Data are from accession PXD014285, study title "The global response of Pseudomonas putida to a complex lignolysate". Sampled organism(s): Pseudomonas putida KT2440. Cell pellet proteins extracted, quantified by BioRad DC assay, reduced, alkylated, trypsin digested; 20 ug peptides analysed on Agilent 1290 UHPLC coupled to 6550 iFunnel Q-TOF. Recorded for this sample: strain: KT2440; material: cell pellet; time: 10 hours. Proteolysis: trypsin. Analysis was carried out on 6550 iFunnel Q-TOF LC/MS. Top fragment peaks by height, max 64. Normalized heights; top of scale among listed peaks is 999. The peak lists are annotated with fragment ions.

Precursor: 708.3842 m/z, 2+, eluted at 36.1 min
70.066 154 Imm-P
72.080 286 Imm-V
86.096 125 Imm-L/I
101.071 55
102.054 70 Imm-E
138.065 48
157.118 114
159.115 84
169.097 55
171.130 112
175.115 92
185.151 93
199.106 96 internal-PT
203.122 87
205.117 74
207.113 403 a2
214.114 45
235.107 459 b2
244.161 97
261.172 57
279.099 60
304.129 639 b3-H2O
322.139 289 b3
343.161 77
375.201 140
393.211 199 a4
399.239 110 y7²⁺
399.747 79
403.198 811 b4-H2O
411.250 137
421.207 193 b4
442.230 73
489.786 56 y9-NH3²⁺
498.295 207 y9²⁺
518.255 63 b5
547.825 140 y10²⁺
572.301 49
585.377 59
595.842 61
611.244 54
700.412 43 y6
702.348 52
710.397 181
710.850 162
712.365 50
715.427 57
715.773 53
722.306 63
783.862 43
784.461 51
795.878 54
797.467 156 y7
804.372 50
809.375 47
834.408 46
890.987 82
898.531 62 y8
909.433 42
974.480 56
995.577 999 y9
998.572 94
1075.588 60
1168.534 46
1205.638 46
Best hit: SFSVPTPPLETLK
Reliability: firm, 99%
Mods: none | Calculated mass: 1414.7708 Da | Mass error: -12.0 ppm | Backbone bonds with an ion: 6 of 12 | Observed mass: 1414.754 Da